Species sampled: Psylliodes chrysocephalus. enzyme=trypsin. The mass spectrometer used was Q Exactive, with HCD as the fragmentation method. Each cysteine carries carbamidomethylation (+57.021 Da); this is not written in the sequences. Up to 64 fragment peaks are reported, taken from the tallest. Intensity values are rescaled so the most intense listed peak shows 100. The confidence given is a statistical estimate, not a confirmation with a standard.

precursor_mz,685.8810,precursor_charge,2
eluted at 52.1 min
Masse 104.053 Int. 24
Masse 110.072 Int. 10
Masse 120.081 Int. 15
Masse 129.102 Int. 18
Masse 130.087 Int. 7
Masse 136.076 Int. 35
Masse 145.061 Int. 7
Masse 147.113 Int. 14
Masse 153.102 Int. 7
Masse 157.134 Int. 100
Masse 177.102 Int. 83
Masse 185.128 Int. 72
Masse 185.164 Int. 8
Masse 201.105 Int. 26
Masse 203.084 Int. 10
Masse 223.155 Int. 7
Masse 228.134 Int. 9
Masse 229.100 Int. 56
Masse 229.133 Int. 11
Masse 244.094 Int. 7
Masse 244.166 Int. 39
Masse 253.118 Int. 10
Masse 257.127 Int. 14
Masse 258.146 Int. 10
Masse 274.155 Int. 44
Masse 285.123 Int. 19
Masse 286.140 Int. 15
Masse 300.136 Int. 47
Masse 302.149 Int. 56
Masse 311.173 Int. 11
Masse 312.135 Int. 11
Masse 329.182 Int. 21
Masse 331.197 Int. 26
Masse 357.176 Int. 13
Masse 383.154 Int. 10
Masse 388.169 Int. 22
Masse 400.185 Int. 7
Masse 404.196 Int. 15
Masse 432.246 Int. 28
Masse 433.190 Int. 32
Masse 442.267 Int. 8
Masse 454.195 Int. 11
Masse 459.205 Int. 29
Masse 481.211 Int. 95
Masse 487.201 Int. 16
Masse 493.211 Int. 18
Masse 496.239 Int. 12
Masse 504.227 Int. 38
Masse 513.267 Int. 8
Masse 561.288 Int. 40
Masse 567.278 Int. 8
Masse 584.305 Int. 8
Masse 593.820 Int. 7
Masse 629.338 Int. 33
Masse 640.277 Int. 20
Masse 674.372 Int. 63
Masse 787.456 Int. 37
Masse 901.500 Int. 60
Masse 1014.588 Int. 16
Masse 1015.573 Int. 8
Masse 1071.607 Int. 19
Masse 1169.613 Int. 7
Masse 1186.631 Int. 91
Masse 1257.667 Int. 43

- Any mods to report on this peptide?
  Yes. On the peptide: deamidation on N3.

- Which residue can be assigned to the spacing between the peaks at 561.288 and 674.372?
  Subtraction gives 113.084, which matches the residue mass of leucine or isoleucine (L/I) (113.084).

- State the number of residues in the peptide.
  13 residues long.

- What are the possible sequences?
  IAN[Deamidated]GLNLLETSPK (confident)

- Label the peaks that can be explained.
  y1-H2O: 129.102
y1-NH3: 130.087
y1: 147.113
a2: 157.134
b2: 185.128
internal LN: 228.134
internal AN[Deamidated]G: 244.094
y2: 244.166
internal N[Deamidated]GL: 286.140
a4: 329.182
y3: 331.197
b4: 357.176
internal N[Deamidated]GLN: 400.185
y4: 432.246
y5: 561.288
b6-NH3: 567.278
b6: 584.305
y11++: 593.820
y12++: 629.338
y6: 674.372
y7: 787.456
y8: 901.500
y9: 1014.588
y10: 1071.607
y11-NH3: 1169.613
y11: 1186.631
y12: 1257.667

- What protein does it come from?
  Acidic leucine-rich nuclear phosphoprotein 32 family member A (PSYICH_LOCUS9993, A0A9P0CW94), residues 72 to 84.

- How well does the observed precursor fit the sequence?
  The calculated value is m/z 685.8799, and the resulting error is +1.6 ppm.

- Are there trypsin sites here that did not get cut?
  None present.

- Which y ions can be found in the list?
  y1, y2, y3, y4, y5, y6, y7, y8, y9, y10, y11 and y12.